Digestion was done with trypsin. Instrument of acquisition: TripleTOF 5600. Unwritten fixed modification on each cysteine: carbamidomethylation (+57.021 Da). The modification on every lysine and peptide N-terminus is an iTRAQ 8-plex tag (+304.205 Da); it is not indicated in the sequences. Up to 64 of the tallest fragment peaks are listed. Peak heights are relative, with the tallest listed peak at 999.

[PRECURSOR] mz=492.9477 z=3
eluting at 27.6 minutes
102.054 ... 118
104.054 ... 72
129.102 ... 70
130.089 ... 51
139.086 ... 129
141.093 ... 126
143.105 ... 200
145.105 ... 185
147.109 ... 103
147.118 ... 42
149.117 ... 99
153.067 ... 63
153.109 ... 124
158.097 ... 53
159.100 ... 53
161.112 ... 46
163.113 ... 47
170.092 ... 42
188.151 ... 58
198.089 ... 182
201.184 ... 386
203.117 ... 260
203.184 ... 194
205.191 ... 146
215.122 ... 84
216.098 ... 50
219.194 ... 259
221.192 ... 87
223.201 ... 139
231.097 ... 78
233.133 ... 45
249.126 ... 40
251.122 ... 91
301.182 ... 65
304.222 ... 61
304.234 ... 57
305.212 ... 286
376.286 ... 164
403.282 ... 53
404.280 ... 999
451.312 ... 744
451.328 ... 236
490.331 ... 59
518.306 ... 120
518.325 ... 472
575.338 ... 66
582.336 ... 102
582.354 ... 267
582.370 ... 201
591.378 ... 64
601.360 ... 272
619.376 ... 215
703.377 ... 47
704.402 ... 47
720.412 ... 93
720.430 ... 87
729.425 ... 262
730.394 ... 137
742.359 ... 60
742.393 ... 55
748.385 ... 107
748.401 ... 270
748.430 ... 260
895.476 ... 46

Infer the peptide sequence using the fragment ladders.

The precursor's neutral mass is 1475.821 Da, given m/z 492.9477 and charge 3+.

The y series is read from the C-terminus and starts from water plus a proton (19.018):
y1 451.312: +432.294 = K(+304.21)
y2 582.354: +131.042 = M
y3 729.425: +147.071 = F
Taking the last y ion from MH+ leaves 747.40 = a gap, left open

b series | from N-terminus | start H+ (1.007):
b1 404.280: +403.273 = V with the terminal +304.21
b2 518.325: +114.045 = N
b3 619.376: +101.051 = T
b4 748.401: +129.025 = E
b5 895.476: +147.075 = F
Gap from the last b ion to MH+ - H2O: 563.34 = a mass that would fit K(+304.21) + M

The peptide assignment is VNTEFMK, for which the calculated mass is 1475.827 Da.

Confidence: 99%
Interpreted peaks: imm E at 102.054; imm M at 104.054; internal NT at 216.098; internal TE at 231.097; cleaved tag at 305.212; a1 at 376.286; b1 at 404.280; y1 at 451.312; a2 at 490.331; b2 at 518.325; y2 at 582.354; a3 at 591.378; b3-H2O at 601.360; b3 at 619.376; a4 at 720.412; y3 at 729.425; b4-H2O at 730.394; b4 at 748.401; b5 at 895.476